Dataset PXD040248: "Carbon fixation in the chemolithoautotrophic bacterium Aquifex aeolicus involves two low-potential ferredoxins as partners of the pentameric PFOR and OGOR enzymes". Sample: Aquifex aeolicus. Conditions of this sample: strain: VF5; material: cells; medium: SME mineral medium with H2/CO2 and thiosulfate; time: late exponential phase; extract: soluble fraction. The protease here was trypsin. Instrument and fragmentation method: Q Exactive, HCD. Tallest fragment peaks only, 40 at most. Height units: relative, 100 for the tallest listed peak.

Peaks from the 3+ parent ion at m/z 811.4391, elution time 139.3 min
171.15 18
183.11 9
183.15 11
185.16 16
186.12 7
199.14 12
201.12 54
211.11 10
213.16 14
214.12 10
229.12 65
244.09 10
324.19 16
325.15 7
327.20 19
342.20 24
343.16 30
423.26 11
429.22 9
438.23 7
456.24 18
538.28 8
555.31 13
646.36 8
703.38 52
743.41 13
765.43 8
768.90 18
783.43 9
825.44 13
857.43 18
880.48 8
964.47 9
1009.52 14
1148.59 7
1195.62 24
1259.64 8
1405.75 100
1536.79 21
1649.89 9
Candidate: EVIVENVLMPISVEDVKDYLK
Confidence: confident, 99%
Chemical formula: C110H182N24O35S; Theoretical neutral mass: 2431.2920 Da; Precursor error: +1.4 ppm; Share of listed intensity explained: 81%; Cleavages seen: 10 of 20; From protein: PLD phosphodiesterase domain-containing protein (aq_1852, O67704); Protein's organism: Aquifex aeolicus
What each peak is:
171.15 18 unknown
183.11 9 unknown
183.15 11 unknown
185.16 16 int VI-CO
186.12 7 int NV-CO
199.14 12 unknown
201.12 54 a(2)
211.11 10 b(2)-H2O
213.16 14 int VI
214.12 10 int NV
229.12 65 b(2)
244.09 10 int EN
324.19 16 b(3)-H2O
325.15 7 int VEN-H2O
327.20 19 int NVL
342.20 24 b(3)
343.16 30 int VEN
423.26 11 y(3)
429.22 9 int MPIS
438.23 7 unknown
456.24 18 int IVEN
538.28 8 y(4)
555.31 13 unknown
646.36 8 unknown
703.38 52 y(12)++
743.41 13 unknown
765.43 8 unknown
768.90 18 y(13)++
783.43 9 b(7)
825.44 13 y(14)++
857.43 18 unknown
880.48 8 y(7)
964.47 9 unknown
1009.52 14 y(8)
1148.59 7 unknown
1195.62 24 y(10)
1259.64 8 unknown
1405.75 100 y(12)
1536.79 21 y(13)
1649.89 9 y(14)